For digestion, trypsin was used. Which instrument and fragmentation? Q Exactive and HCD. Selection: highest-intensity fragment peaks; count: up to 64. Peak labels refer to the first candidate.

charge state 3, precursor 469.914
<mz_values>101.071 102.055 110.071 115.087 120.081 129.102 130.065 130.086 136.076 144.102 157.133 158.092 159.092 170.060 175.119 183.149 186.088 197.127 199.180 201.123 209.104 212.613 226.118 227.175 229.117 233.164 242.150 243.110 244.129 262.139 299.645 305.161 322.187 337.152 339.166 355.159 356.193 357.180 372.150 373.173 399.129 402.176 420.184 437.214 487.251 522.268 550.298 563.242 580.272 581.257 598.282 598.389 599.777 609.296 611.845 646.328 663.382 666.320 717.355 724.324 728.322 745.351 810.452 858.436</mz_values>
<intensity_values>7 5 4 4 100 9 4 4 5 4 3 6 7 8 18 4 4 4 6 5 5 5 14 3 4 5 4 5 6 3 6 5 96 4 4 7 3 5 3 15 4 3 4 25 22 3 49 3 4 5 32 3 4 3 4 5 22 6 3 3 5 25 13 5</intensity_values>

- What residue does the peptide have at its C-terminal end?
  Arginine [R].

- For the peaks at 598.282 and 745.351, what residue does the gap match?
  The spacing comes out at 147.069. That corresponds to phenylalanine (F), residue mass 147.068.

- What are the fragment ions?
  - 175.119: y1 +R
- 322.187: y2 +F
- 437.214: y3 +D
- 550.298: y4 +L
- 663.382: y5 +L
- 810.452: y6 +F
- 244.129: b2 +KN[Deamidated]
- 373.173: b3 +E
- 598.282: b5 +PQ
- 299.645: b5 2+
- 745.351: b6 +F
- 858.436: b7 +L
- 158.092: y1-NH3
- 305.161: y2-NH3
- 420.184: y3-NH3
- 226.118: b2-H2O
- 355.159: b3-H2O
- 580.272: b5-H2O
- 581.257: b5-NH3
- 728.322: b6-NH3
- 717.355: a6
- 199.180: internal LL-CO
- 201.123: internal LD-CO
- 227.175: internal LL
- 229.117: internal LD
- 101.071: Q immonium
- 102.055: E immonium
- 120.081: F immonium

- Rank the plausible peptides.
  KN[Deamidated]EPQFLLDFR
Match confidence: 0.98

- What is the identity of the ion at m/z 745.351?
  m/z 745.351: b6, the first 6 residues (KNEPQF), charge 1+.

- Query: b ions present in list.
  b2, b3, b5, b6 and b7.

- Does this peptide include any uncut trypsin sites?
  The number of missed sites is 1: after K1.

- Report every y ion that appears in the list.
  y1, y2, y3, y4, y5 and y6.